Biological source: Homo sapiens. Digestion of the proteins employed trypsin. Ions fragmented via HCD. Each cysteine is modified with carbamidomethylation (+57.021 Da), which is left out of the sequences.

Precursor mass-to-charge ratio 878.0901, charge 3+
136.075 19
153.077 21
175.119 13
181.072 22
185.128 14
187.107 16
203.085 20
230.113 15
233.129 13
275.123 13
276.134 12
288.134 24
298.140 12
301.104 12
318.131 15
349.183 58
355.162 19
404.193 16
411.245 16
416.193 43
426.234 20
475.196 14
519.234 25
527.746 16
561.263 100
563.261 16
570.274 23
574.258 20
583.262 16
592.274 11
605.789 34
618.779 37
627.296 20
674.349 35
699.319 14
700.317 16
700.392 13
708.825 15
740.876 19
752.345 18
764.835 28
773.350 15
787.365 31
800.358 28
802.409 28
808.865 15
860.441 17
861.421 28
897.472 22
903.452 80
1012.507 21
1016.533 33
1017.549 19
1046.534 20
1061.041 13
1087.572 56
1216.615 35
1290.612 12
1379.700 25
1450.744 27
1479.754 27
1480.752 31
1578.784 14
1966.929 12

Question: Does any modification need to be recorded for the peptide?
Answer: Yes. Reportable: carbamylation on the N-terminus.

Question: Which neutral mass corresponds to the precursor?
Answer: 2631.248 Da, calculated as (m/z − 1.00728) × 3.

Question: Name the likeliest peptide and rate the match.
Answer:
1) [+43.0058]-HHLDLGHNSQAYEALTQIPDSSR (0.99)

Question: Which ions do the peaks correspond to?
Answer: 136.08: immonium Y, 153.08: a1, 175.12: y1, 181.07: b1, 185.13: internal-AL, 230.11: internal-TQ, 318.13: b2, 349.18: y3, 519.23: b9-NH3++, 527.75: b9++, 561.26: y5, 583.26: b10-NH3++, 618.78: b11-NH3++, 627.30: b11++, 674.35: y6, 700.32: b12-NH3++, 708.83: b12++, 764.84: b13-NH3++, 773.35: b13++, 800.36: b14-NH3++, 802.41: y7, 808.87: b14++, 903.45: y8, 1016.53: y9, 1087.57: y10, 1216.62: y11, 1379.70: y12, 1578.78: y14

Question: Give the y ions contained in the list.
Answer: y1, y3, y5, y6, y7, y8, y9, y10, y11, y12 and y14.